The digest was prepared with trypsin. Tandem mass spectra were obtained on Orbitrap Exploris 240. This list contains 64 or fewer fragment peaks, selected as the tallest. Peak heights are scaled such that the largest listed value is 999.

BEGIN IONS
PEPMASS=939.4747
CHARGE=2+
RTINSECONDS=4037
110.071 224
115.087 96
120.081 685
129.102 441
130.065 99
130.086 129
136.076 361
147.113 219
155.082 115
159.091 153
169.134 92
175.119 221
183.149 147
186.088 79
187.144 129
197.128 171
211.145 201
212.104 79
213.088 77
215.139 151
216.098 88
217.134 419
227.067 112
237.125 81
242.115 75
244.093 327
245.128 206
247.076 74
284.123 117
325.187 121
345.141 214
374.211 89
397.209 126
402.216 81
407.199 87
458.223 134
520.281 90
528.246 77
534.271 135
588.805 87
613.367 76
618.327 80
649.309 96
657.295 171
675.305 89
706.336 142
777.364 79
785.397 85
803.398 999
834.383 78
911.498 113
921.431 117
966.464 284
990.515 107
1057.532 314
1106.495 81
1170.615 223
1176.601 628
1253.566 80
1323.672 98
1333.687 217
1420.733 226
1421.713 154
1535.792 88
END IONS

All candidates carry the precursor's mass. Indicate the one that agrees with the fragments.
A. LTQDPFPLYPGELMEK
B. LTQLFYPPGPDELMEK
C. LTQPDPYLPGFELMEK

A, LTQDPFPLYPGELMEK. Matched fragment ions of the b and y series: 12 for A, 4 for B and 5 for C.

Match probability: 99%
Fragment ions:
147.113 → y1
407.199 → y3
520.281 → y4
706.336 → y6
803.398 → y7
966.464 → y8
1176.601 → y10
588.805 → y10^2
1323.672 → y11
1420.733 → y12
215.139 → b2
458.223 → b4
129.102 → y1-18
130.086 → y1-17
785.397 → y7-18
197.128 → b2-18
325.187 → b3-18
1057.532 → b9-18
187.144 → a2
155.082 → int. PG
183.149 → int. PL-28
211.145 → int. PL
213.088 → int. DP
216.098 → int. QD-28
217.134 → int. PF-28
244.093 → int. QD
245.128 → int. PF
284.123 → int. PGE
345.141 → int. TQD
374.211 → int. PLY
397.209 → int. PGEL
528.246 → int. PGELM
618.327 → int. PFPLY
657.295 → int. PGELME
120.081 → Imm-F
136.076 → Imm-Y